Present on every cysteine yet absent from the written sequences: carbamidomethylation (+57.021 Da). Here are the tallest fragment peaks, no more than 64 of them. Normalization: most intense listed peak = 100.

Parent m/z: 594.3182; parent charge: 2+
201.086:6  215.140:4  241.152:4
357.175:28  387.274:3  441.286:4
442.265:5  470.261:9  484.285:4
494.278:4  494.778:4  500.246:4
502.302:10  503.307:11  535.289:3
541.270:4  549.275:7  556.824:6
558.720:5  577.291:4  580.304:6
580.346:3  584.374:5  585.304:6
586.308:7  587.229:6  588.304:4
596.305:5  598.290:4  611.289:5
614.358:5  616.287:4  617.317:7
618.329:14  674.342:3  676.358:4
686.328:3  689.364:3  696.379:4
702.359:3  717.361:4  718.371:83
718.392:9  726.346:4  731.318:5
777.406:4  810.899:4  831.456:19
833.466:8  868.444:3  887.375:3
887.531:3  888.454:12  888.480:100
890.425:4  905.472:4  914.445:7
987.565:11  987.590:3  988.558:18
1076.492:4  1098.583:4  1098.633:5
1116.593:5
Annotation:
387.27  y3
502.30  y4
617.32  y5
718.37  y6
831.46  y7
888.48  y8
987.57  y9
494.28  y9++
1116.59  y10
201.09  b2
357.18  b4
470.26  b5
686.33  b7
914.45  b9
484.29  y4-H2O
1098.58  y10-H2O
442.27  a5
585.30  parent-H2O++
215.14  int(IT)
494.78  y9++ isotope
Candidate: AEVGITDDLVR, 99%
Formula: C50H86N14O19
Observed mass: 1186.622 Da

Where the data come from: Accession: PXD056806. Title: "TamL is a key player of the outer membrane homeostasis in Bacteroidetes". The material is from Flavobacterium johnsoniae. Protease: trypsin. Mass spectrometer: timsTOF Pro.